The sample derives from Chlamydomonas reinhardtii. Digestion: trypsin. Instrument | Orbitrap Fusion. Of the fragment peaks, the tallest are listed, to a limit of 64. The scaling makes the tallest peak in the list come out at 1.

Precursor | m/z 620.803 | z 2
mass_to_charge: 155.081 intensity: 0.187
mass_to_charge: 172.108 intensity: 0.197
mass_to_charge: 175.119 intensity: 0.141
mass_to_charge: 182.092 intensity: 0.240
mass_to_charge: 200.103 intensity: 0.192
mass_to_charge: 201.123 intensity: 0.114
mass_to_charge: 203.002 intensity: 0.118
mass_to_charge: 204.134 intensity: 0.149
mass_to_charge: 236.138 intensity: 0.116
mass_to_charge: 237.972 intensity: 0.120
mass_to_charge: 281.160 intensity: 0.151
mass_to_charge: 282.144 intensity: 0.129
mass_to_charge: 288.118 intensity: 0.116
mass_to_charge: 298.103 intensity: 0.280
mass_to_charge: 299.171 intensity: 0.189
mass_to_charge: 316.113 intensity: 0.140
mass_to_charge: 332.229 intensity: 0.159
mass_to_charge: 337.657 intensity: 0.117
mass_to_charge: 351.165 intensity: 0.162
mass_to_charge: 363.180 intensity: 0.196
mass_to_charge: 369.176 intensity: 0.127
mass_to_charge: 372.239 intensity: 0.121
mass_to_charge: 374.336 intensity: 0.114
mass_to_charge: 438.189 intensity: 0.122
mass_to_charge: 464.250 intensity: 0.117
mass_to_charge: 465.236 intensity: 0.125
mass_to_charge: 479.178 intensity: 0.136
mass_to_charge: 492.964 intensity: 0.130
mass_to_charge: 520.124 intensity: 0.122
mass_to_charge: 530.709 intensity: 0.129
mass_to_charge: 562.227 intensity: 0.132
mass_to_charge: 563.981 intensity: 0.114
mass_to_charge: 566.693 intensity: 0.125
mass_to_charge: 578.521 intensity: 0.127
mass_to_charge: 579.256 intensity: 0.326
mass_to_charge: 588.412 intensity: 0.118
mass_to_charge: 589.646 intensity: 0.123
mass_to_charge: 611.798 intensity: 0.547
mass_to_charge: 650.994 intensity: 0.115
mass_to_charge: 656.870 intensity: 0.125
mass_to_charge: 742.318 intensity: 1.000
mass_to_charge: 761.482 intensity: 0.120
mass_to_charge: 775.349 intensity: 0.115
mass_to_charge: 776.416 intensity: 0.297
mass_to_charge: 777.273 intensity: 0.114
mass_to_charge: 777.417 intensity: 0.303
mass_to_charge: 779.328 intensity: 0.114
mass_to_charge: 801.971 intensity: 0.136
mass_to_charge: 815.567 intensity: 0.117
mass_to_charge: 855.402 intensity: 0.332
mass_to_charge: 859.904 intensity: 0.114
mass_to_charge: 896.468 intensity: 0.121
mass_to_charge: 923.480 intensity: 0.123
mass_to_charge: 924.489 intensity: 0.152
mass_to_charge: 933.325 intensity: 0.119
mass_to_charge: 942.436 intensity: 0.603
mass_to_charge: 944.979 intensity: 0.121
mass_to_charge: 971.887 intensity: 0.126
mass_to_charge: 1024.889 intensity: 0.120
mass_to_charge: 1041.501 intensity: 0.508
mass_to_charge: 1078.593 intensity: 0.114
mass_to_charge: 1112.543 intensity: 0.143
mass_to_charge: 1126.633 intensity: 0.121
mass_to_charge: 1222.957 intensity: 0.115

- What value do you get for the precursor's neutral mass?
  The m/z less the proton mass (1.00728), all multiplied by 2, is 1239.591 Da.

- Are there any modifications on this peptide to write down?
  No reportable modification.

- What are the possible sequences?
  QAVSIYTDMGR - 0.99

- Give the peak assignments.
  172.108 a2 | 175.119 y1 | 182.092 b2-H2O | 200.103 b2 | 201.123 internal-SI | 281.160 b3-H2O | 282.144 b3-NH3 | 299.171 b3 | 363.180 y3 | 369.176 b4-NH3 | 465.236 internal-SIYT | 562.227 y5-NH3 | 579.256 y5 | 611.798 precursor-H2O^2 | 742.318 y6 | 855.402 y7 | 942.436 y8 | 1041.501 y9 | 1112.543 y10

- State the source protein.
  Uncharacterized protein (CHLRE_02g099150v5, A8I1Y7), residues 99 to 109.